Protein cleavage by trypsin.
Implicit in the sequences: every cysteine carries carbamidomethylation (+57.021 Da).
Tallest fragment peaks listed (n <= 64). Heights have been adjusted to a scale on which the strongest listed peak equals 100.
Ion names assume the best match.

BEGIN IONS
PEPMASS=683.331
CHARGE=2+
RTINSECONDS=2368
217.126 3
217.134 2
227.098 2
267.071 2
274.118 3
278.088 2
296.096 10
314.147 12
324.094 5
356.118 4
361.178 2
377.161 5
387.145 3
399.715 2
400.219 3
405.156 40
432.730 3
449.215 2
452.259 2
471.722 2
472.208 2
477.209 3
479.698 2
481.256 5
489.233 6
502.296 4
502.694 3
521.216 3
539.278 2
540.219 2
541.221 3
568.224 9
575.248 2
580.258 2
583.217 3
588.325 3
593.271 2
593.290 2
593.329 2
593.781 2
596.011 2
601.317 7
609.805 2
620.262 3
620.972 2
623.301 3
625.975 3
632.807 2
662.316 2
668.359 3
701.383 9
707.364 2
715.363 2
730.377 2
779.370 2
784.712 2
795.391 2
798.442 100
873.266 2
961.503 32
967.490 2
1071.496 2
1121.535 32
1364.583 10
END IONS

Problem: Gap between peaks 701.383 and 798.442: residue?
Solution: It works out to 97.059, which fits proline (P) (residue mass 97.053).

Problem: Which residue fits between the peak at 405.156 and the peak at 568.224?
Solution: Measured gap 163.068 versus residue mass 163.063: a match to tyrosine (Y).

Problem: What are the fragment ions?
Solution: 217.134 a2, 274.118 IC internal, 361.178 y3, 377.161 a3, 387.145 b3-H2O, 405.156 b3, 472.208 y4-NH3, 481.256 y8²⁺, 489.233 y4, 568.224 b4, 701.383 y6, 798.442 y7, 961.503 y8, 1121.535 y9

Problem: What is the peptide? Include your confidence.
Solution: MICYPVIQGER
Conf.: high
Next best: none found

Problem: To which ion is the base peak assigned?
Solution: For m/z 798.442, the assignment is y7: the last 7 residues (PVIQGER), charge 1+.

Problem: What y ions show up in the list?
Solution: y3, y4, y6, y7, y8 and y9.

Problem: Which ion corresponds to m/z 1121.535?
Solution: Peak m/z 1121.535 -> y9: the last 9 residues (CYPVIQGER), charge 1+.

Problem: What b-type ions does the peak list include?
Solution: b3 and b4.